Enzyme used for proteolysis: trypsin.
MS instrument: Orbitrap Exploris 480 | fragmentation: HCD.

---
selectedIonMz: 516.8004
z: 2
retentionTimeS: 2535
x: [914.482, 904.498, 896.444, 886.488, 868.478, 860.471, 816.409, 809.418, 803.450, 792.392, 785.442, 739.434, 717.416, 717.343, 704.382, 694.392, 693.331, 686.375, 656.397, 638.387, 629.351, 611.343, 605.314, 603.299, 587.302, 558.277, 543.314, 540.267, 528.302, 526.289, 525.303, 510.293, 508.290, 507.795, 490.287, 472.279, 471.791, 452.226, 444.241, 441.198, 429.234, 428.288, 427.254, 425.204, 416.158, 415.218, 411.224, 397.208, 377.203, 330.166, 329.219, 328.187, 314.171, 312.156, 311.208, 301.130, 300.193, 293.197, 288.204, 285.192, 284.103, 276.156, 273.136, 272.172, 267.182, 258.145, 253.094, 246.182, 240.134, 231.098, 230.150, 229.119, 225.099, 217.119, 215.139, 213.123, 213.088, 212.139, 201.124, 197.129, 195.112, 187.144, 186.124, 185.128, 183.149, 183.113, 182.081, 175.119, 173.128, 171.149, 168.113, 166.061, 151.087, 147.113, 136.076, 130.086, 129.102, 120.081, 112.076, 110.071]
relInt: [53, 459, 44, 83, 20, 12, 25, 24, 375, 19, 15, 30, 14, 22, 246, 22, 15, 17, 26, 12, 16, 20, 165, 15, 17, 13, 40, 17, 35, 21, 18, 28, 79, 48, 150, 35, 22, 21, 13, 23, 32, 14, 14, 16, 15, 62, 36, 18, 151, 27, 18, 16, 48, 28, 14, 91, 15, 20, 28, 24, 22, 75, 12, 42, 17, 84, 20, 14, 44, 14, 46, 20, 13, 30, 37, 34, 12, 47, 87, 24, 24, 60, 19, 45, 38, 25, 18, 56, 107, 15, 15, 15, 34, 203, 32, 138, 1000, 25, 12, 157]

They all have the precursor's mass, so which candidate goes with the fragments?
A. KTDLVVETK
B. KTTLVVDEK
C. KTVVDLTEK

C fits best.

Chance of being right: 99%
Peak assignments:
m/z 147.113: y1
m/z 276.156: y2
m/z 377.203: y3
m/z 490.287: y4
m/z 605.314: y5
m/z 704.382: y6
m/z 803.450: y7
m/z 904.498: y8
m/z 230.150: b2
m/z 329.219: b3
m/z 428.288: b4
m/z 543.314: b5
m/z 656.397: b6
m/z 886.488: b8
m/z 129.102: y1-H2O
m/z 130.086: y1-NH3
m/z 258.145: y2-H2O
m/z 472.279: y4-H2O
m/z 587.302: y5-H2O
m/z 686.375: y6-H2O
m/z 785.442: y7-H2O
m/z 444.241: y8-NH3 2+
m/z 212.139: b2-H2O
m/z 213.123: b2-NH3
m/z 311.208: b3-H2O
m/z 525.303: b5-H2O
m/z 526.289: b5-NH3
m/z 638.387: b6-H2O
m/z 739.434: b7-H2O
m/z 868.478: b8-H2O
m/z 507.795: precursor-H2O 2+
m/z 508.290: precursor-NH3 2+
m/z 173.128: TV-CO internal
m/z 183.113: TV-H2O internal
m/z 187.144: LT-CO internal
m/z 197.129: LT-H2O internal
m/z 201.124: TV internal
m/z 213.088: TE-H2O internal
m/z 215.139: LT internal
m/z 229.119: DL internal
m/z 231.098: TE internal
m/z 300.193: TVV internal
m/z 312.156: DLT-H2O internal
m/z 314.171: VVD internal
m/z 328.187: VDL internal
m/z 330.166: DLT internal
m/z 415.218: TVVD internal
m/z 427.254: VVDL internal
m/z 429.234: VDLT internal